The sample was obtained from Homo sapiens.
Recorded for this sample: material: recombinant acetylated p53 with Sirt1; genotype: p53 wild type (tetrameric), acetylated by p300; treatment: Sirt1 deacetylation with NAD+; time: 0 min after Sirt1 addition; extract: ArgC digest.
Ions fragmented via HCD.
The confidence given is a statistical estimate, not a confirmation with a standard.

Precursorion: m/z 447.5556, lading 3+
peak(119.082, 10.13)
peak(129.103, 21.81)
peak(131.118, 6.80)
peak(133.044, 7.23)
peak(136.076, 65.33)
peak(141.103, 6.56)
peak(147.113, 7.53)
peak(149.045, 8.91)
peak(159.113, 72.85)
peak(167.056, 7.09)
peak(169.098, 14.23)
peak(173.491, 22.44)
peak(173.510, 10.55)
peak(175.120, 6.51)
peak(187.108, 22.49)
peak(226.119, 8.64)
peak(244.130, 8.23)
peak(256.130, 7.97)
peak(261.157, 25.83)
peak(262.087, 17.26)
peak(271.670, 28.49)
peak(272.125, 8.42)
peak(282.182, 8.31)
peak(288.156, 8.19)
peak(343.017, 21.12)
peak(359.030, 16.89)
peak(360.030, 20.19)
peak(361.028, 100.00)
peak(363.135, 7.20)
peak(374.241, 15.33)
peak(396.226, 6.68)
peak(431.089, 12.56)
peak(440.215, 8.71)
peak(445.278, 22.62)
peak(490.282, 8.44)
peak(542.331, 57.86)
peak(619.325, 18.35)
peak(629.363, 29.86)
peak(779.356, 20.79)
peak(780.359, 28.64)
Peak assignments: y1-18 at 129.103 | immonium C(cam) at 133.044 | immonium Y at 136.076 | y1 at 147.113 | a2 at 159.113 | b2-18 at 169.098 | b2 at 187.108 | y2-17 at 244.130 | int. SPA at 256.130 | y2 at 261.157 | int. TC(cam) at 262.087 | y5^2+ at 271.670 | int. PAL at 282.182 | b3 at 288.156 | int. TC(cam)T at 363.135 | y3 at 374.241 | int. PALN at 396.226 | y4 at 445.278 | y5 at 542.331 | y6 at 629.363
Candidate sequences:
#1 SVTC(cam)TYSPALNK, 0.99
Modifications: carbamidomethylation on C4
Precursor mass error: +0.6 ppm
Intensity explained: 56%
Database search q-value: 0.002
Source protein: Cellular tumor antigen p53 (TP53, P04637)
Observed mass: 1339.645 Da
Residues the ladder does not order: S1-V2, C4-Y6